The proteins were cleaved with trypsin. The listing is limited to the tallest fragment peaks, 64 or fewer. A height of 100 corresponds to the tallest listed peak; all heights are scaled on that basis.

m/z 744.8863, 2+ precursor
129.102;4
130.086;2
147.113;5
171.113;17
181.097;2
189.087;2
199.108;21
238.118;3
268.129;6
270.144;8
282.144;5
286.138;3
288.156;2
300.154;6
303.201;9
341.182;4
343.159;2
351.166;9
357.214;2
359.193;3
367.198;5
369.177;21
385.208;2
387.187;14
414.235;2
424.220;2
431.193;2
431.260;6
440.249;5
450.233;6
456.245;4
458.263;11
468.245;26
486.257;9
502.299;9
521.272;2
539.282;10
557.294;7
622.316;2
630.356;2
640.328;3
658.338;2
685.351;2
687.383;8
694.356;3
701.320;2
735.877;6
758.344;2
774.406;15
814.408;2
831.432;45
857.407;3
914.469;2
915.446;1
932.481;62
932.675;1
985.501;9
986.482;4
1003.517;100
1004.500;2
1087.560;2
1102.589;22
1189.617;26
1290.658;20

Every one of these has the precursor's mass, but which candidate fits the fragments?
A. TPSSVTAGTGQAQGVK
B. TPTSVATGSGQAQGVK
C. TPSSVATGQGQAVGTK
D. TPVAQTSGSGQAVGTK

B = TPTSVATGSGQAQGVK.

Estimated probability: 99%
Peak identities: 147.113 = y1; 303.201 = y3; 431.260 = y4; 502.299 = y5; 630.356 = y6; 687.383 = y7; 774.406 = y8; 831.432 = y9; 932.481 = y10; 1003.517 = y11; 1102.589 = y12; 1189.617 = y13; 1290.658 = y14; 694.356 = y15++; 199.108 = b2; 300.154 = b3; 387.187 = b4; 486.257 = b5; 557.294 = b6; 658.338 = b7; 129.102 = y1-H2O; 130.086 = y1-NH3; 414.235 = y4-NH3; 814.408 = y9-NH3; 914.469 = y10-H2O; 915.446 = y10-NH3; 985.501 = y11-H2O; 986.482 = y11-NH3; 685.351 = y15-H2O++; 181.097 = b2-H2O; 282.144 = b3-H2O; 369.177 = b4-H2O; 468.245 = b5-H2O; 539.282 = b6-H2O; 640.328 = b7-H2O; 171.113 = a2; 359.193 = a4; 458.263 = a5; 735.877 = precursor-H2O++; 189.087 = internal-TS; 268.129 = internal-PTS-H2O; 270.144 = internal-TSV-H2O; 286.138 = internal-PTS; 288.156 = internal-TSV; 385.208 = internal-PTSV; 456.245 = internal-PTSVA